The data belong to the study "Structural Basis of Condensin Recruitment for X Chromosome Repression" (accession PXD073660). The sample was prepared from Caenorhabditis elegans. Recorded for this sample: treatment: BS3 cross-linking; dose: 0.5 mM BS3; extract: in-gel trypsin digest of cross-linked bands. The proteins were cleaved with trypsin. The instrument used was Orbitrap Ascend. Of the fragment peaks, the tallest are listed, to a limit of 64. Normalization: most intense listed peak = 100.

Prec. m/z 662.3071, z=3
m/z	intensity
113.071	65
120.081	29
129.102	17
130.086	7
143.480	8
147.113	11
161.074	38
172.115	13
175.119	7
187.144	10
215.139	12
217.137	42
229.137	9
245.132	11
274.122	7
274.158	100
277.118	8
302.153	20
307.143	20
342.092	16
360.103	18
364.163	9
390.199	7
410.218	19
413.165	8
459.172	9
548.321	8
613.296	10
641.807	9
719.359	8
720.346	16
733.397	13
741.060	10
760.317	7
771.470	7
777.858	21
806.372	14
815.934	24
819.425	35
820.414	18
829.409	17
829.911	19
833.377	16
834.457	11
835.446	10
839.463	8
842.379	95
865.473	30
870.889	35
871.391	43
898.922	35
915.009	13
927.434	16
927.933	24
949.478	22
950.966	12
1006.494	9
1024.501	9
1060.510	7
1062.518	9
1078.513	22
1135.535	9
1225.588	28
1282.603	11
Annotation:
y1 147.113
y2 307.143
y4 548.321
y6 733.397
y7 834.457
y8 949.478
y9 1078.513
y10 1225.588
y10++ 613.296
y12++ 720.346
y13++ 777.858
y14++ 842.379
y15++ 898.922
b2 302.153
b6 760.317
y1-H2O 129.102
y1-NH3 130.086
y9-H2O 1060.510
y14-H2O++ 833.377
a1 161.074
a2 274.158
internal IC(+57.02) 274.122
internal FE 277.118
internal EDD-H2O 342.092
internal EDD 360.103
internal EDDV 459.172
immonium F 120.081
Match: (+57.02)-MLEDDVFEDTANKIC(+57.02)K - unlikely, 30%; alternatively MLE(+57.02)DDVFEDTANKIC(+57.02)K - unlikely, 15%; alternatively MLED(+57.02)DVFEDTANKIC(+57.02)K - unlikely, 10%; alternatively M(+57.02)LEDDVFEDTANKIC(+57.02)K - unlikely, 10%
The site of the modification is ambiguous.